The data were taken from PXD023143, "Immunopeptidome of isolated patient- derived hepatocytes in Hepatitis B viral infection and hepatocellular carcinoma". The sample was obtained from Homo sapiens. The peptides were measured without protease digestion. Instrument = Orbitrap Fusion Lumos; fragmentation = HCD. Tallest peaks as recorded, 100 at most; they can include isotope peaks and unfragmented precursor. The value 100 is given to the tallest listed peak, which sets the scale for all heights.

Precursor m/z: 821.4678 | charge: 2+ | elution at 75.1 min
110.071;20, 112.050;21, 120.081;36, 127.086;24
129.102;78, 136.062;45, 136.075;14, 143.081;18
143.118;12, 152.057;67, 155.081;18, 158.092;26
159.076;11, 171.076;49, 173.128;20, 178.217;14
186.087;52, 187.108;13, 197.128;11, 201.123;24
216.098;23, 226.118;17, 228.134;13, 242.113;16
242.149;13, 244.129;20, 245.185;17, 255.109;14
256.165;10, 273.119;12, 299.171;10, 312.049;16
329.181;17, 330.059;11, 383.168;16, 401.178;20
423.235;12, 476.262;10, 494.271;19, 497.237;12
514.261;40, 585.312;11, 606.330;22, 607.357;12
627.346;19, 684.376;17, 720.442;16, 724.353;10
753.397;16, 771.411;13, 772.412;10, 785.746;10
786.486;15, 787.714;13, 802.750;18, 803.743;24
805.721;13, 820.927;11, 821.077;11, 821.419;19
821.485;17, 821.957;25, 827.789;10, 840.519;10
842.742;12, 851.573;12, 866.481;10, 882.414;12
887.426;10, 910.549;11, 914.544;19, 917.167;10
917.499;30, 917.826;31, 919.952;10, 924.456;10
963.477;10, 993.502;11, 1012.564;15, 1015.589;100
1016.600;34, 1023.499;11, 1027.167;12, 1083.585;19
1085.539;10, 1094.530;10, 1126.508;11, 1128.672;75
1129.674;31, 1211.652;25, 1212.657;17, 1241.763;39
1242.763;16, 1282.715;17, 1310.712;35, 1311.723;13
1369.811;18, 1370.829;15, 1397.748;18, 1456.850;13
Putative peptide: NASQLITQRAQVSLL
Certainty: 0.99
Mods: none; Elemental formula: C70H124N22O23; Theoretical neutral mass: 1640.9210 Da; Mass error: +0.0 ppm; Backbone bonds with an ion: 12 of 14; Source protein: Prohibitin-2 (PHB2, Q99623); Location: 149-163; Species: Homo sapiens
Assignments: y9+ at 1015.589, y10+ at 1128.672, b2+ at 186.087, b5+ at 514.261, y11+ at 1241.763, b12+ at 1310.712, y9+ M+1 at 1016.600, y10+ M+1 at 1129.674, a2+ at 158.092, b11+ at 1211.652, b11++ at 606.330, b4+ at 401.178, b10+ at 1083.585, y8+ at 914.544, b6+ at 627.346, y12+ at 1369.811, b13+ at 1397.748, a12+ at 1282.715, SQL internal at 329.181, y2+ at 245.185, b11+ M+1 at 1212.657, b4-H2O+ at 383.168, y11+ M+1 at 1242.763, b9+ at 1012.564, y7+ at 786.486, b3-H2O+ at 255.109, b12+ M+1 at 1311.723, y13+ at 1456.850, b3+ at 273.119, b5-NH3+ at 497.237, AQV internal at 299.171